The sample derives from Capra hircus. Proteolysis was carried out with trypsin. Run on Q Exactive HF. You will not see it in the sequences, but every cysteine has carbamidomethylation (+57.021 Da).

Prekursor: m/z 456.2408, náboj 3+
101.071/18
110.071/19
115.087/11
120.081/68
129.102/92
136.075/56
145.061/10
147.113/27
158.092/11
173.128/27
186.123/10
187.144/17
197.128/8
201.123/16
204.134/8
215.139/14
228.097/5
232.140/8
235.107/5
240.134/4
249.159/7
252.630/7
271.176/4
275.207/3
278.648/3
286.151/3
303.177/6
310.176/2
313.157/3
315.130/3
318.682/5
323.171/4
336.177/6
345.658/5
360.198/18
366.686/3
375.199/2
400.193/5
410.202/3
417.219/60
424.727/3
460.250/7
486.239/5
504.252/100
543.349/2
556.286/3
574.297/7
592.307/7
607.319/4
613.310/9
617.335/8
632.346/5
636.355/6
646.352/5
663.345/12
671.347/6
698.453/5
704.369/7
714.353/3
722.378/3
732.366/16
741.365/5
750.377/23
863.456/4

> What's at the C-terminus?
Arginine, R.

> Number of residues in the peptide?
It has 15 residues.

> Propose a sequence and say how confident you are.
KAAFSSASISGGAGR
Probability: 0.99

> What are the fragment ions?
y2: 232.140
y3: 303.177
y4: 360.198
y5: 417.219
y6: 504.252
y6++: 252.630
y7: 617.335
y8: 704.369
b3: 271.176
b6: 592.307
b7: 663.345
b8: 750.377
b9: 863.456
y1-NH3: 158.092
y3-NH3: 286.151
y5-NH3: 400.193
y6-H2O: 486.239
b6-H2O: 574.297
b7-H2O++: 323.171
b8-H2O: 732.366
b8-H2O++: 366.686
a8: 722.378
SG internal: 145.061
SI-CO internal: 173.128
SI internal: 201.123
FS internal: 235.107
F immonium: 120.081

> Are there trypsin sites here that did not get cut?
1 missed: after K1.